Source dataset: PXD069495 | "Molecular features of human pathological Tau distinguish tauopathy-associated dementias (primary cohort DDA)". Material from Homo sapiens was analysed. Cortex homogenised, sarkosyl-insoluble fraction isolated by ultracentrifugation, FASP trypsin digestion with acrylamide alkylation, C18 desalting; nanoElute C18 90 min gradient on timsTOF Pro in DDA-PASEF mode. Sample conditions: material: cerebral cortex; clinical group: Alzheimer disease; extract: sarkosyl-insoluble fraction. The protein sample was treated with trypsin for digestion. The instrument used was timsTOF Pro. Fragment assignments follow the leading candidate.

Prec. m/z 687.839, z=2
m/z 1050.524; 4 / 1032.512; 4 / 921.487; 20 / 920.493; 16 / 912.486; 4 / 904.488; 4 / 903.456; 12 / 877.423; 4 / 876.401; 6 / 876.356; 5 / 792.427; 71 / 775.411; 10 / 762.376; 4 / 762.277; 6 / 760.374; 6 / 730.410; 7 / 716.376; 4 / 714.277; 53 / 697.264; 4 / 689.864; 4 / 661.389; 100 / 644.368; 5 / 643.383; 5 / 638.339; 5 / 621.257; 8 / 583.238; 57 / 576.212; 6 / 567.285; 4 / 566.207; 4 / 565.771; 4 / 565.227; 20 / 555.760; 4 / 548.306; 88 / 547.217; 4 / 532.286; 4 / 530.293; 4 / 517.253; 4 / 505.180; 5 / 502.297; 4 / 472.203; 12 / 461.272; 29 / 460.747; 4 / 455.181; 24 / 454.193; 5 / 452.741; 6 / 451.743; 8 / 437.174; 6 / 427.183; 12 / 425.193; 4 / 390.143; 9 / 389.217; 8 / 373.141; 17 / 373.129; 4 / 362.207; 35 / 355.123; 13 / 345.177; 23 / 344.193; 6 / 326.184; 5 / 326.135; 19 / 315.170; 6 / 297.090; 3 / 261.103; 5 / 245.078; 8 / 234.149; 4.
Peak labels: y2 +SK 234.149, y3 +Q 362.207, y4 +V 461.272, y5 +S 548.306, y6 +L 661.389, y7 +M 792.427, y8 +Q 920.493, y8++ 460.747, b3 +[Glu->pyro-Glu]-EVD 326.135, b4 +E 455.181, b5 +Q 583.238, b6 +M 714.277, y3-H2O 344.193, y3-NH3 345.177, y5-H2O 530.293, y6-H2O 643.383, y6-NH3 644.368, y7-NH3 775.411, y8-NH3 903.456, y8-H2O++ 451.743, y9-NH3 1032.512, b4-H2O 437.174, b5-H2O 565.227, b5-NH3 566.207, a4 427.183, DE internal 245.078, SVQ internal 315.170, VDEQ internal 472.203
Sequence: [Glu->pyro-Glu]-EVDEQMLSVQSK
Reliability: 0.75
Neutral mass: 1373.663 Da